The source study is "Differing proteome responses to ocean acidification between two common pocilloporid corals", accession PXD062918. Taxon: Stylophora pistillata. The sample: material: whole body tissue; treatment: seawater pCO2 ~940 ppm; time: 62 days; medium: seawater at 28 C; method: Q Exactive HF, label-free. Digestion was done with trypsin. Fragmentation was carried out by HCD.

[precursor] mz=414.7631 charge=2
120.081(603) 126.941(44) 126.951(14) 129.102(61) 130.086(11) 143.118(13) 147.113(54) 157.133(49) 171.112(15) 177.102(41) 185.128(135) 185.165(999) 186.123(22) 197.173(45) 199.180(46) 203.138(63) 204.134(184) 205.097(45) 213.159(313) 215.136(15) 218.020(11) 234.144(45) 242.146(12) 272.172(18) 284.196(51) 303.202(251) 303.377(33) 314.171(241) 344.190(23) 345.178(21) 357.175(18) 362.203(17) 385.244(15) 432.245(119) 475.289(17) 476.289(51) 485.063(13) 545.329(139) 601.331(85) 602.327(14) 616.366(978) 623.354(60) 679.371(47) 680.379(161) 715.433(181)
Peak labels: {"147.11": "y1+ +K", "204.13": "y2+ +G", "303.20": "y3+ +V", "432.25": "y4+ +E", "545.33": "y5+ +L", "616.37": "y6+ +A", "715.43": "y7+ +V", "213.16": "b2+ +LV", "284.20": "b3+ +A", "129.10": "y1-H2O+", "130.09": "y1-NH3+", "186.12": "y2-H2O+", "185.17": "a2+", "143.12": "int(VA-CO)", "157.13": "int(AL-CO)", "171.11": "int(VA)", "185.13": "int(AL)", "314.17": "int(ALE)"}
Sequence: LVALEVGK 99%
Mods: none
Molecular formula: C38H69N9O11
Calculated mass: 827.5117 Da
Intensity explained: 71%
Bonds covered: 7 of 7
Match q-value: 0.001
Organism: Stylophora pistillata
Order not fixed by the main ion series: none